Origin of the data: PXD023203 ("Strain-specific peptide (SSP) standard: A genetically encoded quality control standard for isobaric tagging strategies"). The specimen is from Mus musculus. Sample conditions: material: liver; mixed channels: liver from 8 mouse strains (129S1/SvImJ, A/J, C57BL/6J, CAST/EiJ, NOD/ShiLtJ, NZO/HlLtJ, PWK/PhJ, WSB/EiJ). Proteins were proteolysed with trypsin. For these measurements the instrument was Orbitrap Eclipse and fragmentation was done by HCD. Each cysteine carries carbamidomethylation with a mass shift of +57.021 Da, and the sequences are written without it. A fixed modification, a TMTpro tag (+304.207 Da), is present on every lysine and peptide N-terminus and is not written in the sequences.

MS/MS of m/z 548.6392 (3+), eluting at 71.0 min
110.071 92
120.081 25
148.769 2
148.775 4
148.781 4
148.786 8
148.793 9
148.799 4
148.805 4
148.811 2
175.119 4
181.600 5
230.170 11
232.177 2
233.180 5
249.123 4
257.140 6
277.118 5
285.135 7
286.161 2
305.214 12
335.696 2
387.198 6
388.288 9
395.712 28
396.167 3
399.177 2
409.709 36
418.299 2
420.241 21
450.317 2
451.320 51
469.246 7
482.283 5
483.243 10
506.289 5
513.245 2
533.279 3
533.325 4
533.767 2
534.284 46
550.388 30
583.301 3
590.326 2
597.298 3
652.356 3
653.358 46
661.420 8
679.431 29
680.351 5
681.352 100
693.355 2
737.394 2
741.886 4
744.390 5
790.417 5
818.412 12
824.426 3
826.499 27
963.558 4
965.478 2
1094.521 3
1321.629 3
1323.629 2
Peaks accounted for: 451.320 y1 +K, 550.388 y2 +V, 679.431 y3 +E, 826.499 y4 +F, 963.558 y5 +H, 482.283 y5(2+), 420.241 b1 +D, 534.284 b2 +N, 681.352 b3 +F, 818.412 b4 +H, 409.709 b4(2+), 965.478 b5 +F, 483.243 b5(2+), 1094.521 b6 +E, 597.298 b7(2+) +V, 661.420 y3-H2O, 506.289 a2, 653.358 a3, 790.417 a4, 249.123 internal FE-CO, 257.140 internal FH-CO, 277.118 internal FE, 285.135 internal FH, 399.177 internal NFH, 513.245 internal HFEV, 110.071 imm. H, 120.081 imm. F, 305.214 cleaved tag
Putative peptide: DNFHFEVK [secure]
PTMs: only the fixed ones
Calculated monoisotopic mass: 1642.8964 Da
Error: -0.4 ppm
Intensity explained: 78%
Cleavages seen: 7 of 7
Protein's organism: Mus musculus
Neutral mass: 1642.896 Da
Residues the ladder does not order: none